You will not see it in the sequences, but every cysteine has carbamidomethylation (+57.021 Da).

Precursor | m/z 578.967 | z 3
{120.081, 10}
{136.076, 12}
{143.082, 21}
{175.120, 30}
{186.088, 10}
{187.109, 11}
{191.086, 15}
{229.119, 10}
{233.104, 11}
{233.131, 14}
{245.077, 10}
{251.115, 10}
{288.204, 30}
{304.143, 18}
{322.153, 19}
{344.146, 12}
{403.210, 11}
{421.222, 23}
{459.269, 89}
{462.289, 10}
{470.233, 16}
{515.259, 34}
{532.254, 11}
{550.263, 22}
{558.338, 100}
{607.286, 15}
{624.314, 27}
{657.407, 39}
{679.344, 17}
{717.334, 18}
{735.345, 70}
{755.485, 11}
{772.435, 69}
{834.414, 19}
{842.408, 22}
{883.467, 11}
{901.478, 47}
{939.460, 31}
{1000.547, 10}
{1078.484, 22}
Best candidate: [+42.0106]-AHAVEGQVEDVVGNLR [fairly confident]
Modified residues: acetylation on the N-terminus; Chemical formula: C73H119N23O26; Calculated mass: 1733.8697 Da; Intensity explained: 75%; Cleavages seen: 13 of 15; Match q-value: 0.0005; Protein: Laminin subunit beta-3 (LAMB3, Q13751); Observed mass: 1733.879 Da; Order not shown by the fragments: A1-H2, G13-N14
Ion assignments: y1 at 175.120, internal GQ at 186.088, internal VE at 229.119, b2-18 at 233.104, internal ED at 245.077, b2 at 251.115, y2 at 288.204, b6(2+) at 304.143, b3 at 322.153, internal VED at 344.146, b4-18 at 403.210, b4 at 421.222, y4 at 459.269, b5-18 at 532.254, b5 at 550.263, y5 at 558.338, b6 at 607.286, y6 at 657.407, b7-18 at 717.334, b7 at 735.345, y7 at 772.435, b8 at 834.414, y8-18 at 883.467, y8 at 901.478, y9 at 1000.547, b10 at 1078.484

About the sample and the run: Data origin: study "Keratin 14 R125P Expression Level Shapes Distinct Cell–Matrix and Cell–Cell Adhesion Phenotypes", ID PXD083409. Sample source (organism): Homo sapiens. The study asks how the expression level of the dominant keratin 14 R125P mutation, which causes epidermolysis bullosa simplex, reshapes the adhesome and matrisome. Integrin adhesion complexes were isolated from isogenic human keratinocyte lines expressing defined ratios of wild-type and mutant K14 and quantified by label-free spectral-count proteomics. Recorded for this sample: material: integrin adhesion complexes from keratinocytes; time: 72 h culture; extract: DTBP-crosslinked integrin adhesion complex isolation, in-gel trypsin digestion. The digest was prepared with trypsin. Note that the instrument was Q Exactive HF.